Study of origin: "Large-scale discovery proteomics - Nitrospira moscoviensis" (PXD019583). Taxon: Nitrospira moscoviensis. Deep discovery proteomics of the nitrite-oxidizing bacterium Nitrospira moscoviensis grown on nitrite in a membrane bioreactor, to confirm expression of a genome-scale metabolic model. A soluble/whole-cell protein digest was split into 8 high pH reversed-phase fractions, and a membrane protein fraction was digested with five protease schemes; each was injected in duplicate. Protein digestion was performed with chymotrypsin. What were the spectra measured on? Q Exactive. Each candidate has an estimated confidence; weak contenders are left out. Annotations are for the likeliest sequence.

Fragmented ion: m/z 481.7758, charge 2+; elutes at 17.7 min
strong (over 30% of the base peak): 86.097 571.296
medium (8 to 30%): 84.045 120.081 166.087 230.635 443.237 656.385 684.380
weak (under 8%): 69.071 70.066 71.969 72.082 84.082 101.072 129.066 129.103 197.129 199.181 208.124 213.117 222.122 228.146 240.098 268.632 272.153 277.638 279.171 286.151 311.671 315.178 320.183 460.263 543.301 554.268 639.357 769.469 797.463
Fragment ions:
  166.087 y1
  279.171 y2
  228.146 b2
  315.178 b3
  443.237 b4
  222.122 b4²⁺
  571.296 b5
  286.151 b5²⁺
  684.380 b6
  797.463 b7
  213.117 b4-H2O²⁺
  554.268 b5-NH3
  277.638 b5-NH3²⁺
  543.301 a5
  656.385 a6
  769.469 a7
  84.045 imm(Q-NH3)
  86.097 imm(L/I)
  101.072 imm(Q)
  120.081 imm(F)
Suggested sequence: RASQQIIF (confidence 99%)
Chemical formula: C43H71N13O12 | Theoretical neutral mass: 961.5345 Da | Precursor error: +2.6 ppm | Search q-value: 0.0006 | Residues whose order the peaks leave open: R1-A2